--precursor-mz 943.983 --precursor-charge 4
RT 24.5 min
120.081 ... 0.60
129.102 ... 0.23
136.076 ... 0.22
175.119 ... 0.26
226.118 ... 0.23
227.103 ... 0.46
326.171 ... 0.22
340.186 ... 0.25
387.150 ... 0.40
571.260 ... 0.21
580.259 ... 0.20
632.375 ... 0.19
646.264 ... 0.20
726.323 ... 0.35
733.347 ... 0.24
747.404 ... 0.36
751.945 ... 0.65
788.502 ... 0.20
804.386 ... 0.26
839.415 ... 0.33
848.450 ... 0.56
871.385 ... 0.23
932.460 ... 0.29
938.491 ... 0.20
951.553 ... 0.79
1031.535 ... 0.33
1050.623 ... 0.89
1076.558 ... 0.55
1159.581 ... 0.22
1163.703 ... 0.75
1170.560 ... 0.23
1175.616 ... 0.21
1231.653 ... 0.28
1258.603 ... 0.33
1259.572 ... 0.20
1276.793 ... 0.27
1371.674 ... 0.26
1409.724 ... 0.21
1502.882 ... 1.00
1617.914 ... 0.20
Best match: DDKESAPISDTVIPEVPQLTDLSFVDITDSSIGLR
Match confidence: highly likely, 90%
Runners-up: none in contention
Chemical formula: C164H266N40O61; Calculated mass: 3771.8942 Da; Bond coverage: 11 of 34; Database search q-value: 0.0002; Precursor neutral mass: 3771.903 Da; Order not fixed by the main ion series: D1-A6, P7-T11, P14-L22, S23-F24, D26-I27, S30-L34
Ions assigned:
mz,ion
120.081,imm. F
848.450,y8
1076.558,y10
747.404,y7
1258.603,b12
1371.674,b13
175.119,y1
340.186,int. IPE
326.171,int. PEV
1409.724,y13
571.260,b11-H2O^2
1175.616,y11
646.264,b6
580.259,b11^2
632.375,y6

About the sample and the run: Cleaved with trypsin. Fragmented using HCD.